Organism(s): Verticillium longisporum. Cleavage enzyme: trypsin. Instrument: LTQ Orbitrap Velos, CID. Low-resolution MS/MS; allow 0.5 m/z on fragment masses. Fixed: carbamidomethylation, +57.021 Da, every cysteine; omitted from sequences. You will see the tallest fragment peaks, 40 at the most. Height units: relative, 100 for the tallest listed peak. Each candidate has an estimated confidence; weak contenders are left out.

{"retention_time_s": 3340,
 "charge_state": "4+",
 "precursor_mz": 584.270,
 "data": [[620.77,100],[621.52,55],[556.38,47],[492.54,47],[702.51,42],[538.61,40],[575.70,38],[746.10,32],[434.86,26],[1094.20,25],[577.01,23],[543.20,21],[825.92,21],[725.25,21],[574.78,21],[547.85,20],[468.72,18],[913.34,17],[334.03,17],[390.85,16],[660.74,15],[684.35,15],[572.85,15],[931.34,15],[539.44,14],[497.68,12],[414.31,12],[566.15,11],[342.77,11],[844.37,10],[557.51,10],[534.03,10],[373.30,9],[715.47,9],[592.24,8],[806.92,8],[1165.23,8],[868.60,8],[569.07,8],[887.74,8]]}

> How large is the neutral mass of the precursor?
2333.051 Da, the result of (m/z minus 1.00728) times 4.

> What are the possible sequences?
WADAVGDESYAWDALQPHFR - very high, 99%

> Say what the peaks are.
620.77 y(10)²⁺ | 556.38 y(4) | 492.54 y(8)²⁺ | 702.51 y(11)²⁺ | 538.61 b(10)-H2O²⁺ | 746.10 y(12)²⁺ | 434.86 y(7)²⁺ | 543.20 b(5) | 825.92 b(15)²⁺ | 547.85 b(10)²⁺ | 468.72 y(11)³⁺ | 913.34 b(9)-H2O | 684.35 y(5) | 931.34 b(9) | 497.68 y(12)³⁺ | 414.31 y(10)³⁺ | 342.77 y(5)²⁺ | 844.37 b(8) | 557.51 y(4) 13C

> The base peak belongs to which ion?
m/z 620.77 is labelled y(10)²⁺, which refers to the last 10 residues (AWDALQPHFR), charge 2+.

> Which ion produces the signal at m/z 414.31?
The m/z 414.31 peak is y(10)³⁺, meaning the last 10 residues (AWDALQPHFR), charge 3+.

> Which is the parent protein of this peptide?
Patulin synthase like protein (HYQ45_008904, A0A8I2ZLD1), residues 157 to 176; the same sequence is also encoded elsewhere (other genes: 1).

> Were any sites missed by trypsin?
It has none.